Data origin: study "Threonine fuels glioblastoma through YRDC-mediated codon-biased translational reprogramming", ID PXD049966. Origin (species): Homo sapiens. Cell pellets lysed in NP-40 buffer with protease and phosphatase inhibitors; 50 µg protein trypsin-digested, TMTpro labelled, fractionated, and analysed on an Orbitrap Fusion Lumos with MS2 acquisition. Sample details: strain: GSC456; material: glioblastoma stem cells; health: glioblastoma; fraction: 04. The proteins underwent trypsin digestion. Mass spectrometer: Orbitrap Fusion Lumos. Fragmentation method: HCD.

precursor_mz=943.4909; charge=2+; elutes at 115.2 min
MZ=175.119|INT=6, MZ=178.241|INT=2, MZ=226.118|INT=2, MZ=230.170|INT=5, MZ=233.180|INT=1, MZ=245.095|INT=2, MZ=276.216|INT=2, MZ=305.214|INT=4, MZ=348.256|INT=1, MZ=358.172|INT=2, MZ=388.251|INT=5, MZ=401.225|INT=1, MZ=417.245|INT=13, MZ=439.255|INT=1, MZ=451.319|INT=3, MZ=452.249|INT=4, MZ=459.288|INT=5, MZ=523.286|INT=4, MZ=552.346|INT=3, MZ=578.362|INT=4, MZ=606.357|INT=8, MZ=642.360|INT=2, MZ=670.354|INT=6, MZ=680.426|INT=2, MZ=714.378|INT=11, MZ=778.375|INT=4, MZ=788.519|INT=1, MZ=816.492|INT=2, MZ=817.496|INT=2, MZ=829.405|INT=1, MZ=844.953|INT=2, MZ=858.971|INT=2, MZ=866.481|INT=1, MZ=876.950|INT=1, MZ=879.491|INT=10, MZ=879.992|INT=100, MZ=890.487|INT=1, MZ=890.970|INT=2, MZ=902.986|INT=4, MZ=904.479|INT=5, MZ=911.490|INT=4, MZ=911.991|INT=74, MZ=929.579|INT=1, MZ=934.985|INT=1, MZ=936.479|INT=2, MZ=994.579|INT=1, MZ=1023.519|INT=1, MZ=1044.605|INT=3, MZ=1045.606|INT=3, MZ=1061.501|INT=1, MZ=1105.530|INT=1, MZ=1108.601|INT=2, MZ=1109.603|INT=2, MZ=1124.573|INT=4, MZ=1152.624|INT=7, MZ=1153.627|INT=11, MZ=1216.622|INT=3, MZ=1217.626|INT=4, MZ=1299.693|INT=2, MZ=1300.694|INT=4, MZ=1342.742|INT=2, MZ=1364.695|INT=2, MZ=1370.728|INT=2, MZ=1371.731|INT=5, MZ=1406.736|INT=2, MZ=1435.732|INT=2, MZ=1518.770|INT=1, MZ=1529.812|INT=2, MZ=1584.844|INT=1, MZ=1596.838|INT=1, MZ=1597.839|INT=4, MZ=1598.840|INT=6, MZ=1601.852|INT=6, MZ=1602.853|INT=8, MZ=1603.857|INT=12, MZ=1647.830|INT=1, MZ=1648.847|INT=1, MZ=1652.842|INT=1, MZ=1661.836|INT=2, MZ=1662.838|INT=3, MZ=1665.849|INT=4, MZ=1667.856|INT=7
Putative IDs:
#1 (tmtpro)-M(ox)AFPLLDM(ox)VDLER (0.90)
Explained intensity: 22%
Cleavages seen: 6 of 12
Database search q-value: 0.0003
From protein: Haloacid dehalogenase-like hydrolase domain-containing 5 (HDHD5, Q9BXW7)
Taxon: Homo sapiens
Neutral mass: 1884.967 Da
Residues whose order the peaks leave open: P4-D7, M8-D10, L11-E12
Annotated peaks:
y1+ 175.12
tag ion 305.21
y3+ 417.25
b1+ 452.25
b2-CH4SO+ 459.29
b2+ 523.29
b3-CH4SO+ 606.36
a3+ 642.36
b3+ 670.35
y6-CH4SO+ 714.38
y6+ 778.38
b5-CH4SO+ 816.49
y7-CH4SO+ 829.41
parent-CH4SO++ 911.49
b6-CH4SO+ 929.58
b7-CH4SO+ 1044.61
b7-CH4SO+ 13C 1045.61
b7+ 1108.60
b7+ 13C 1109.60
y10-CH4SO+ 1152.62
y10+ 1216.62
y11-CH4SO+ 1299.69
y12-CH4SO+ 1370.73